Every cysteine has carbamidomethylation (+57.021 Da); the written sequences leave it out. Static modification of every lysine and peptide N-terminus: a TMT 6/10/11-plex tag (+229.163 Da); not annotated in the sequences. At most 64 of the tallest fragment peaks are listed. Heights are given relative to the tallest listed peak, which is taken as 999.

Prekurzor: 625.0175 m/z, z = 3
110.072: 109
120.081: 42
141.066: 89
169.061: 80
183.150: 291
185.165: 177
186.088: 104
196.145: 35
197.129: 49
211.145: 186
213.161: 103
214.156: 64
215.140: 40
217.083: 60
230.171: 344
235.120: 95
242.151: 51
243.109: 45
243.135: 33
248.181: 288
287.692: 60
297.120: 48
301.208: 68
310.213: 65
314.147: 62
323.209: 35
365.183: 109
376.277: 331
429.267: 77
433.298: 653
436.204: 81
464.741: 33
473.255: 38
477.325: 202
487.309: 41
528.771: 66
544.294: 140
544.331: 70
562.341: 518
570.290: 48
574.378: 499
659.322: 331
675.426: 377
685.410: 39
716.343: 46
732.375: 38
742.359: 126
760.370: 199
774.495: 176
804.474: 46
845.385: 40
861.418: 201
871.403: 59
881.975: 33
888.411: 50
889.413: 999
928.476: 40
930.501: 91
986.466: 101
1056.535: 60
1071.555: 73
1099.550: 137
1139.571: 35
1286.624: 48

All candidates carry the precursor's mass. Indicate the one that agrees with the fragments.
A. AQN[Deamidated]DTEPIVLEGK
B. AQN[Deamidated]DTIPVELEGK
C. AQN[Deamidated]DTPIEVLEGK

The answer is A.

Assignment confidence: very strong, 98%
Ion assignments:
376.28  y1
433.30  y2
562.34  y3
675.43  y4
774.50  y5
301.21  b1
429.27  b2
544.29  b3
659.32  b4
760.37  b5
889.41  b6
986.47  b7
1099.55  b8
544.33  y3-H2O
742.36  b5-H2O
871.40  b6-H2O
732.38  a5
861.42  a6
1071.56  a8
183.15  int. PI-CO
185.17  int. IV-CO
211.15  int. PI
213.16  int. IV
215.14  int. LE-CO
217.08  int. DT
243.14  int. LE
310.21  int. PIV
230.17  tag ion